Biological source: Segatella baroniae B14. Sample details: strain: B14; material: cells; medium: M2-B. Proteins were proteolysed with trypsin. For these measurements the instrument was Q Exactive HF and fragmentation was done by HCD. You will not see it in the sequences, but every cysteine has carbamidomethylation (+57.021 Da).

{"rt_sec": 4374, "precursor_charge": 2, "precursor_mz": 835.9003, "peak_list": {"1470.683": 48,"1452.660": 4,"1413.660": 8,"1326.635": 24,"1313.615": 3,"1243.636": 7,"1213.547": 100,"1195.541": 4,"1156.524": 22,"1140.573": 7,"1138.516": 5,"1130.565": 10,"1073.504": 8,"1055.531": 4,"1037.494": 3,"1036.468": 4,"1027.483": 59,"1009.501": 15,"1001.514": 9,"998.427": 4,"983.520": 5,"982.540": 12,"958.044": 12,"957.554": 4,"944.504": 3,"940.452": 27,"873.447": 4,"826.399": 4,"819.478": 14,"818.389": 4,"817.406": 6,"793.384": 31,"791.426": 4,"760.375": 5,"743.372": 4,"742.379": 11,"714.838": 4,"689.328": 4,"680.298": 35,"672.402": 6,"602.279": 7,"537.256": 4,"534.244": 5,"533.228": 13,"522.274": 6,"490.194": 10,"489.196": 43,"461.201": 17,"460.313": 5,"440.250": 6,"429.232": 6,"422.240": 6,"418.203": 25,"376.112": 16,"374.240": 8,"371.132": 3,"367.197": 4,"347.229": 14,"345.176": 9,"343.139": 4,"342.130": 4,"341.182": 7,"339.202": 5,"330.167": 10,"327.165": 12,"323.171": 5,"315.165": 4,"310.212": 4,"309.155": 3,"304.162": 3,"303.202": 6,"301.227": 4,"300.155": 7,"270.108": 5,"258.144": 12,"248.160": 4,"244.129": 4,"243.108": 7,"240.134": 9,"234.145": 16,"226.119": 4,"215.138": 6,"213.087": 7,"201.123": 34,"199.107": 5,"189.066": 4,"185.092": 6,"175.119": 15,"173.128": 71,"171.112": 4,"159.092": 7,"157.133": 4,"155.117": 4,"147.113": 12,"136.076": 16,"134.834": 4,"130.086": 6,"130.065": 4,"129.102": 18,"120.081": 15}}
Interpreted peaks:
120.081,F immonium
171.112,internal LG
173.128,a2
175.119,y1
201.123,b2
226.119,internal VGS-H2O
240.134,b3-H2O
244.129,internal VGS
258.144,b3
300.155,internal LGE
304.162,y2
315.165,internal GSLG
327.165,b4-H2O
345.176,b4
418.203,y3
440.250,b5-H2O
533.228,y4
680.298,y5
793.384,y6
940.452,y7
1027.483,y8
1138.516,y9-H2O
1156.524,y9
1195.541,y10-H2O
1213.547,y10
1326.635,y11
1413.660,y12
1452.660,y13-H2O
1470.683,y13
Suggested sequence: TVGSLGESFLFDNER
How sure: confident
Modified residues: none
Elemental formula: C73H111N19O26
Theoretical neutral mass: 1669.7948 Da
Precursor error: -5.2 ppm
Intensity explained: 54%
Organism: Segatella baroniae
Observed mass: 1669.786 Da
Order taken from the database: T1-V2